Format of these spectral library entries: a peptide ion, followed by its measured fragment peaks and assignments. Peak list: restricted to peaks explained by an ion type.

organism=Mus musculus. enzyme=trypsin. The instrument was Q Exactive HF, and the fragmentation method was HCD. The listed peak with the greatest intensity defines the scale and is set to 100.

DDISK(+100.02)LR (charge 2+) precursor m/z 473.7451
mz 158.093 h 15 assignment y1-NH3
mz 175.119 h 100 assignment y1
mz 203.066 h 52 assignment a2
mz 231.061 h 74 assignment b2
mz 271.176 h 18 assignment y2-NH3
mz 288.202 h 38 assignment y2
mz 316.148 h 11 assignment a3
mz 516.313 h 18 assignment y3
mz 603.347 h 81 assignment y4
Chance of being right: 99%